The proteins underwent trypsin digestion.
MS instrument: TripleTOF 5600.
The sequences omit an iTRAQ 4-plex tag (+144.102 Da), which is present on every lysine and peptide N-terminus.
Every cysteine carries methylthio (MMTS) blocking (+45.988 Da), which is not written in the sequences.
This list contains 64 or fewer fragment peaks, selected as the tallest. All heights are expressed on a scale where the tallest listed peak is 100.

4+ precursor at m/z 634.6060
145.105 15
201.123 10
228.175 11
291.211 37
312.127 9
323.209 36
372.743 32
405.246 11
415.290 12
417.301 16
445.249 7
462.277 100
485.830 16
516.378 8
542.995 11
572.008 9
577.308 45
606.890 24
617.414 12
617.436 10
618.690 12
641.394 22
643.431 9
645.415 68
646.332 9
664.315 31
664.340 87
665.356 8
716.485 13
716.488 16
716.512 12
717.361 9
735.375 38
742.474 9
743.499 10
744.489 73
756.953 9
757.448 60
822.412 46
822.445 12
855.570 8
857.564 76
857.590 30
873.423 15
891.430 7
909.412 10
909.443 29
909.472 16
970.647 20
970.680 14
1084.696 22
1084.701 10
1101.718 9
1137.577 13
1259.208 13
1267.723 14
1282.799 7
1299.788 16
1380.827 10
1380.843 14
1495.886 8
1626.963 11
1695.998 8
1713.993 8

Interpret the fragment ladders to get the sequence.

Precursor record: m/z 634.6060 | charge 4+ | neutral mass 2534.395 Da.

y ladder as read from the C-terminus, with water plus a proton (19.018) as the base:
y1 291.211: +272.193 = K(+144.10)
y3 462.277: +171.066 = perhaps G + N (order unknown)
y4 577.308: +115.031 = D
y5 664.340: +87.032 = S
y6 735.375: +71.035 = A
y7 822.412: +87.037 = S
y8 909.443: +87.031 = S
Intact peptide (MH+) less the final y ion: 1625.96 = a stretch that the mass alone does not identify

b series, read from the N-terminus, starting from a proton (1.007):
b1 417.301: +416.294 = K(+144.10) with the terminal +144.10
b2 516.378: +99.077 = V
b3 645.415: +129.037 = E
b4 744.489: +99.074 = V
b5 857.564: +113.075 = L/I
b6 970.647: +113.083 = L/I
b7 1084.696: +114.049 = N
b9 1299.788: +215.092 = perhaps N + T, or Q + S (order unknown)
b ion 1626.963: +327.175 = a stretch that the mass alone does not identify
b ion 1713.993: +87.030 = S

Partial sequence: KVEVLLN{215.092}{327.175}SSASD{171.066}K. L = Leu or Ile.

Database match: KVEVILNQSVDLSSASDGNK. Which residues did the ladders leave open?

The gap of 215.092 is QS, calculated 215.091.
The gap of 327.175 is VDL, calculated 327.179.
The gap of 171.066 is GN, calculated 171.064.
Peptide mass: 2534.392 Da (calculated).

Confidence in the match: secure, 99%
Peak labels:
mz,ion
462.277,y3
664.340,y5
857.564,b5
744.489,b4
645.415,b3
757.448,b11 2+
822.412,y7
577.308,y4
735.375,y6
291.211,y1
323.209,b3 2+
372.743,b4 2+
909.443,y8
606.890,b8 2+
1084.696,b7
641.394,b9-H2O 2+
970.647,b6
716.488,a4
485.830,b6 2+
1299.788,b9
417.301,b1
1380.843,b10-H2O
617.414,a3
1626.963,b12
201.123,internal LS
717.361,y6-H2O
646.332,y5-H2O
1695.998,b13-H2O
1495.886,b11-H2O
1713.993,b13
516.378,b2
891.430,y8-H2O
445.249,y3-NH3